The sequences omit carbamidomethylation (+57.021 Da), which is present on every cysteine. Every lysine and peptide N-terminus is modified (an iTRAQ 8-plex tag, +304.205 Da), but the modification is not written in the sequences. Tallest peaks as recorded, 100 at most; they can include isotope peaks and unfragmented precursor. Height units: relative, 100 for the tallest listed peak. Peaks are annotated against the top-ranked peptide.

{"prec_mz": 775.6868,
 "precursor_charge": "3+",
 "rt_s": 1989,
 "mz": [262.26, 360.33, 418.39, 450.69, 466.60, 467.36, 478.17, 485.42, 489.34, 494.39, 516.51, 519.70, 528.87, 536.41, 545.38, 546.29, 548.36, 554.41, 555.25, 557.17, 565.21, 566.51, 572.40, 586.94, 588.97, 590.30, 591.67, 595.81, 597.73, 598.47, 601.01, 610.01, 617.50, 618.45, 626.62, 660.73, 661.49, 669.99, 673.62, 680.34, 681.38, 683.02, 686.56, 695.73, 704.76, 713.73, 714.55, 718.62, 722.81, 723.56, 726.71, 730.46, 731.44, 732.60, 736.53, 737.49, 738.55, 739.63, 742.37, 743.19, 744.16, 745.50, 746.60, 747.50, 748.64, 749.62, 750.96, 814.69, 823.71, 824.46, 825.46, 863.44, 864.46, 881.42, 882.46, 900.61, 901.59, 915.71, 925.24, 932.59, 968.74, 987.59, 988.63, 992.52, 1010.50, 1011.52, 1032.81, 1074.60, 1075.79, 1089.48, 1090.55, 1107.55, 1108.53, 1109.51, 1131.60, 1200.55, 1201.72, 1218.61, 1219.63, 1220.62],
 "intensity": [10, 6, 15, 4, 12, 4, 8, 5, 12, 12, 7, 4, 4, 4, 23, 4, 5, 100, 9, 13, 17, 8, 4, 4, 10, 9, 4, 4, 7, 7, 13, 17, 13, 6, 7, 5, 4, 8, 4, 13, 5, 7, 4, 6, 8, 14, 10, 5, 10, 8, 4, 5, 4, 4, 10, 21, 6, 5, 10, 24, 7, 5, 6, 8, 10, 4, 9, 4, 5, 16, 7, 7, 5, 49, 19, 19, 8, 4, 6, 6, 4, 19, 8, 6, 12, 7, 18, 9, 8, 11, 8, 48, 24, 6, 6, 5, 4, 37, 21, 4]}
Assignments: y2 +SR at 262.26; y5 +SSE at 565.21; y6 +D at 680.34; y8 +GS at 824.46; y9 +G at 881.42; y10 +E at 1010.50; y11 +P at 1107.55; y11 2+ at 554.41; y14 2+ +SGS at 669.99; b1 +L at 418.39; b2 +A at 489.34; b4 +TM(ox) at 737.49; b5 +Y at 900.61; b6 +S at 987.59; b7 +S at 1074.60; b8 +G at 1131.60; b9 +S at 1218.61; b9 2+ at 610.01; b11 2+ +PE at 722.81; b18 2+ at 1032.81; y9-H2O at 863.44; y11-H2O at 1089.48; y11-H2O 2+ at 545.38; y12-H2O 2+ at 588.97; y13-H2O 2+ at 617.50; b3-H2O at 572.40; y6 isotope at 681.38; b4 isotope at 738.55; y8 isotope at 825.46; y9 isotope at 882.46; b5 isotope at 901.59; b6 isotope at 988.63; y10 isotope at 1011.52; b7 isotope at 1075.79; y11 isotope at 1108.53; b9 isotope at 1219.63
Leading candidate: LATM(ox)YSSGSPEGGSDSSESR (99%)
Mods: oxidation on M4; Monoisotopic mass: 2324.0381 Da; Mass error: +0.2 ppm; Intensity explained: 60%; Bond coverage: 14 of 19; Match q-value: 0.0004; Protein: E3 ubiquitin-protein ligase (Hectd1, D3ZLS5); Residues: 702-721; Observed mass: 2324.039 Da; Residues the ladder does not order: T3-M4, G13-S14, S16-E18, S19-R20

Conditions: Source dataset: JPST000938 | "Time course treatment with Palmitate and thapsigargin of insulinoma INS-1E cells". The specimen is from Rattus rattus. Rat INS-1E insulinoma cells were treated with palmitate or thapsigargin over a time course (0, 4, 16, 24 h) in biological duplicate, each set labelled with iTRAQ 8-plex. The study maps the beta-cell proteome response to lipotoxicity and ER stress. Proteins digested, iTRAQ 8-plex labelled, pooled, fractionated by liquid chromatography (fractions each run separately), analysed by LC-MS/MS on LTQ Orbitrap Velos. Sample details: material: INS-1E insulinoma cells; strain: INS-1E. Enzyme used for proteolysis: trypsin. For these measurements the instrument was LTQ Orbitrap Velos and fragmentation was done by CID. Expect fragment mass errors of up to 0.5 m/z.